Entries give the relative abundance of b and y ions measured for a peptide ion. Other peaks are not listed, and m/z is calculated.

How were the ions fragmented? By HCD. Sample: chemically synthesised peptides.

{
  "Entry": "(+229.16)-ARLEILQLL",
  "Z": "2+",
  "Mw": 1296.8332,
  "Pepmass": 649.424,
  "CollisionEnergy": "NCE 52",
  "productMz": [132.10, 245.19, 301.21, 350.22, 406.76, 457.31, 463.31, 570.39, 699.44, 812.52, 925.60],
  "rel_int": [90, 30, 140, 999, 100, 140, 40, 40, 340, 80, 40],
  "annotation": ["y1", "y2", "b1", "b4^2+", "b5^2+", "b2", "b6^2+", "b3", "b4", "b5", "b6"]
}

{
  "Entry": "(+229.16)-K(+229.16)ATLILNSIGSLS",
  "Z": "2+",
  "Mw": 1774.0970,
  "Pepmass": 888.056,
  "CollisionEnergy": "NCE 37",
  "productMz": [219.13, 549.89, 587.43, 606.91, 650.42, 658.47, 706.97, 735.48, 759.51, 778.99, 872.60, 985.68, 1098.77, 1212.81, 1299.84],
  "rel_int": [59, 858, 117, 999, 752, 71, 59, 141, 106, 24, 212, 212, 106, 82, 47],
  "annotation": ["y2", "b6^2+", "b1", "b7^2+", "b8^2+", "b2", "b9^2+", "b10^2+", "b3", "b11^2+", "b4", "b5", "b6", "b7", "b8"]
}

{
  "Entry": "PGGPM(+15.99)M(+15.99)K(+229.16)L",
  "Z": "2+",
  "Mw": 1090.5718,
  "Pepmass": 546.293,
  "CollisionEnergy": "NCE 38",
  "productMz": [155.08, 212.10, 309.16, 440.75, 456.19, 469.26, 480.75, 489.36, 497.77, 603.23, 636.40, 783.43, 880.48, 937.50, 994.53],
  "rel_int": [282, 329, 47, 999, 59, 282, 118, 681, 165, 24, 400, 118, 24, 35, 82],
  "annotation": ["b2", "b3", "b4", "y5^2+", "b5", "y6^2+", "b7^2+", "y2", "y7^2+", "b6", "y3", "y4", "y5", "y6", "y7"]
}

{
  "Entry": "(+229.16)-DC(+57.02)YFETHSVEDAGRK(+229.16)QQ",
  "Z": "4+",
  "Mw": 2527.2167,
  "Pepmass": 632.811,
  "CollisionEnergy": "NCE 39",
  "productMz": [147.08, 275.14, 345.20, 394.75, 423.26, 458.78, 495.27, 505.23, 516.29, 528.95, 580.81, 591.76, 630.35, 632.39, 635.27, 668.29, 673.86, 742.39, 792.92, 806.84, 815.36, 845.52, 857.44, 916.55, 930.97, 944.40, 1031.58, 1045.45, 1160.62, 1346.72],
  "rel_int": [60, 20, 240, 160, 40, 999, 120, 659, 150, 30, 170, 50, 280, 90, 60, 629, 809, 180, 70, 30, 260, 10, 30, 20, 20, 290, 20, 140, 20, 20],
  "annotation": ["y1", "y2", "b1", "y4^2+", "y5^2+", "y6^2+", "y11^3+", "b2", "y7^2+", "y12^3+", "y8^2+", "b7^2+", "y9^2+", "y3", "b8^2+", "b3", "y10^2+", "y11^2+", "y12^2+", "b11^2+", "b4", "y5", "y13^2+", "y6", "y14^2+", "b5", "y7", "b6", "y8", "y10"]
}

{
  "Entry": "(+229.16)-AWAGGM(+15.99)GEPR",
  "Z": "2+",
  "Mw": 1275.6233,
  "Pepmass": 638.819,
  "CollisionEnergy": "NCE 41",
  "productMz": [175.12, 272.17, 301.21, 401.21, 458.24, 487.29, 558.32, 615.35, 672.37, 876.42],
  "rel_int": [280, 999, 380, 20, 100, 200, 140, 70, 140, 10],
  "annotation": ["y1", "y2", "b1", "y3", "y4", "b2", "b3", "b4", "b5", "b7"]
}

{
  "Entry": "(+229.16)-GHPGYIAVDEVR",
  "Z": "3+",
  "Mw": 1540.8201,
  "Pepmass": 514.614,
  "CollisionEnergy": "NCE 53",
  "productMz": [175.12, 212.63, 261.16, 274.19, 287.19, 289.67, 371.20, 403.23, 424.25, 518.26, 521.30, 578.32, 617.33, 688.36, 801.45],
  "rel_int": [270, 80, 50, 260, 549, 150, 20, 130, 999, 30, 20, 60, 30, 50, 10],
  "annotation": ["y1", "b2^2+", "b3^2+", "y2", "b1", "b4^2+", "b5^2+", "y3", "b2", "y4", "b3", "b4", "y5", "y6", "y7"]
}

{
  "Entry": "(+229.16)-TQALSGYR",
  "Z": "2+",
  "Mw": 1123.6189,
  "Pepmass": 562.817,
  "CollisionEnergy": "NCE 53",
  "productMz": [175.12, 331.22, 338.18, 395.20, 459.28, 482.24, 530.31, 595.32, 643.40, 666.36, 730.43, 787.45, 794.42],
  "rel_int": [999, 470, 70, 110, 929, 100, 779, 40, 130, 40, 60, 30, 20],
  "annotation": ["y1", "b1", "y2", "y3", "b2", "y4", "b3", "y5", "b4", "y6", "b5", "b6", "y7"]
}

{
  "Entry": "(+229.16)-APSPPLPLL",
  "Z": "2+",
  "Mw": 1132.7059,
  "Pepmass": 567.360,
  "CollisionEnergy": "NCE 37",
  "productMz": [132.10, 245.19, 301.21, 342.24, 398.26, 485.29, 679.40, 792.48],
  "rel_int": [30, 310, 360, 619, 60, 759, 60, 999],
  "annotation": ["y1", "y2", "b1", "y3", "b2", "b3", "b5", "b6"]
}

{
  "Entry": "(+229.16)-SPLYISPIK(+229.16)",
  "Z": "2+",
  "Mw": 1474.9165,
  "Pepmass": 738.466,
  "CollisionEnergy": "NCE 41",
  "productMz": [317.20, 376.28, 414.26, 489.36, 527.34, 586.41, 673.44, 690.40, 786.53, 803.49, 890.52, 949.59, 987.57, 1062.68, 1100.66, 1159.73],
  "rel_int": [789, 779, 60, 100, 539, 999, 749, 679, 210, 230, 180, 140, 20, 30, 20, 100],
  "annotation": ["b1", "y1", "b2", "y2", "b3", "y3", "y4", "b4", "y5", "b5", "b6", "y6", "b7", "y7", "b8", "y8"]
}

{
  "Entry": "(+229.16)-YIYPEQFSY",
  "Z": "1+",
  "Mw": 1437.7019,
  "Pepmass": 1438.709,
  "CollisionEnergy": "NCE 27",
  "productMz": [393.23, 506.32, 544.24, 669.38, 766.43, 770.34, 895.48, 933.40, 1023.53, 1046.48, 1170.60, 1257.64],
  "rel_int": [150, 390, 10, 999, 20, 260, 210, 190, 300, 40, 300, 180],
  "annotation": ["b1", "b2", "y4", "b3", "b4", "y6", "b5", "y7", "b6", "y8", "b7", "b8"]
}

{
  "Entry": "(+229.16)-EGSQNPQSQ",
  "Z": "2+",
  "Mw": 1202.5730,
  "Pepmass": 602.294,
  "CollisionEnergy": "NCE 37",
  "productMz": [147.08, 234.11, 359.21, 416.23, 459.22, 503.27, 631.32, 745.37, 842.42, 970.48, 1057.51],
  "rel_int": [210, 290, 100, 50, 140, 170, 440, 999, 40, 140, 30],
  "annotation": ["y1", "y2", "b1", "b2", "y4", "b3", "b4", "b5", "b6", "b7", "b8"]
}

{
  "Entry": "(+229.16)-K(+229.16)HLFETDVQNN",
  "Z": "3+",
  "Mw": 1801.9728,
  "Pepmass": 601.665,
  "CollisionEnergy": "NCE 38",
  "productMz": [133.06, 247.10, 294.22, 362.75, 419.29, 492.82, 557.34, 587.43, 607.87, 665.38, 714.92, 724.49, 778.95],
  "rel_int": [120, 70, 20, 140, 210, 130, 180, 30, 60, 999, 60, 20, 20],
  "annotation": ["y1", "y2", "b1^2+", "b2^2+", "b3^2+", "b4^2+", "b5^2+", "b1", "b6^2+", "b7^2+", "b8^2+", "b2", "b9^2+"]
}

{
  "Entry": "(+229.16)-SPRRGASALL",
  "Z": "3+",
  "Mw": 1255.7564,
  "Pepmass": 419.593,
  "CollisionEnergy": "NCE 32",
  "productMz": [132.10, 245.19, 285.68, 317.20, 363.73, 414.26, 427.76, 470.79, 471.28, 506.80, 563.34],
  "rel_int": [525, 103, 21, 31, 41, 41, 21, 62, 258, 999, 402],
  "annotation": ["y1", "y2", "b3^2+", "b1", "b4^2+", "b2", "b6^2+", "y9^2+", "b7^2+", "b8^2+", "b9^2+"]
}